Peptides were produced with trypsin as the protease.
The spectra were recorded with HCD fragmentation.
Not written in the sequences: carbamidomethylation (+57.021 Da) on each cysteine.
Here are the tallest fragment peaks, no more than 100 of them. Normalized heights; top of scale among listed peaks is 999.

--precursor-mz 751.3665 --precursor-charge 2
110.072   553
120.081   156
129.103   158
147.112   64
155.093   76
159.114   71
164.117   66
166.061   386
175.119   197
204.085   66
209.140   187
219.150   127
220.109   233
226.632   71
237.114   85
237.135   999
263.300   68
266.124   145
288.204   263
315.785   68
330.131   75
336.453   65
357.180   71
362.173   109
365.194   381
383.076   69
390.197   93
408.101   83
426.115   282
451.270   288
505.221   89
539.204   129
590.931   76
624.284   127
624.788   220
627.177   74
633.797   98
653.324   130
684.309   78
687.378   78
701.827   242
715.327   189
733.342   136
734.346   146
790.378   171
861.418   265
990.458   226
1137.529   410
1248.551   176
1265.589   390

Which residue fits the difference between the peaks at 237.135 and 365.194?
The two peaks differ by 128.059; this matches glutamine (Q), residue mass 128.059.

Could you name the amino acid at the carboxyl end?
Arginine, R.

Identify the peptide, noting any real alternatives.
1) VHQFEAHSDYLR, almost certain

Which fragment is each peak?
175.119 y1, 288.204 y2, 451.270 y3, 653.324 y5, 790.378 y6, 861.418 y7, 990.458 y8, 1137.529 y9, 1265.589 y10, 701.827 y11 2+, 237.135 b2, 365.194 b3, 1248.551 y10-NH3, 624.788 y10-NH3 2+, 624.284 b5-NH3, 209.140 a2, 266.124 internal-HQ, 110.072 imm(H), 120.081 imm(F)

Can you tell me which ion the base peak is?
mz=237.135; ion=b2; description=the first 2 residues (VH), charge 1+

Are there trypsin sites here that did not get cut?
It has none.

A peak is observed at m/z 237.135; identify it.
The ion observed at m/z 237.135 is b2. It represents the first 2 residues (VH), charge 1+.